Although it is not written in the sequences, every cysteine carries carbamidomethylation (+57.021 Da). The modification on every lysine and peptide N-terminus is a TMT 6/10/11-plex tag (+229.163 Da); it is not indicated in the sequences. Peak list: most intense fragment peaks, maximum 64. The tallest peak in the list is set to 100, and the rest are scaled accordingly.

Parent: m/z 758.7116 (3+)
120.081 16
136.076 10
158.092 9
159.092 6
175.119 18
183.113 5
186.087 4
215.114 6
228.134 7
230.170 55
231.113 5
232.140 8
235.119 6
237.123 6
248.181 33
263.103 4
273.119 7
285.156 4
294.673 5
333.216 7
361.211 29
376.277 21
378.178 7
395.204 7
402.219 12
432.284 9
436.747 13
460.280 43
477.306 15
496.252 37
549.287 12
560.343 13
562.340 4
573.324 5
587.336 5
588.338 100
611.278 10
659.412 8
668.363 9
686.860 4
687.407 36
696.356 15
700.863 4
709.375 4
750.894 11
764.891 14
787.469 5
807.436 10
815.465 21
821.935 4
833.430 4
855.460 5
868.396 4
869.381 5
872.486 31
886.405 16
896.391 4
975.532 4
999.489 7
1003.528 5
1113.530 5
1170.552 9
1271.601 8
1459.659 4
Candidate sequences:
1) MVQVQGMTGNIQFDTYGR [99%]
Modifications: only the fixed ones; Chemical formula: C95[13C]4H157N26[15N]O30S2; Precursor error: -0.3 ppm; Explained intensity: 71%; Bond coverage: 16 of 17; Protein's organism: Rattus norvegicus; Observed mass: 2273.113 Da; Order not fixed by the main ion series: Q12-F13
Peak annotations: [(588.338, "b3"), (230.170, "whole tag"), (460.280, "b2"), (496.252, "y4"), (687.407, "b4"), (872.486, "b6"), (361.211, "b1"), (815.465, "b5"), (175.119, "y1"), (886.405, "y7"), (120.081, "Imm-F"), (560.343, "a3"), (136.076, "Imm-Y"), (611.278, "y5"), (432.284, "a2"), (1170.552, "y10"), (158.092, "y1-17"), (659.412, "a4"), (232.140, "y2"), (1271.601, "y11"), (273.119, "internal TGN"), (395.204, "y3"), (999.489, "y8"), (333.216, "a1"), (378.178, "y3-17"), (228.134, "internal VQ"), (215.114, "y2-17"), (1003.528, "b7"), (869.381, "y7-17"), (855.460, "b6-17"), (787.469, "a5"), (1113.530, "y9"), (285.156, "internal VQG"), (868.396, "y7-18"), (186.087, "internal QG"), (1459.659, "y13"), (975.532, "a7"), (263.103, "internal FD")]

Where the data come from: The biological source of the sample is Rattus norvegicus. Sample conditions: material: whole brain. enzyme=trypsin. Instrument: Orbitrap Fusion, HCD.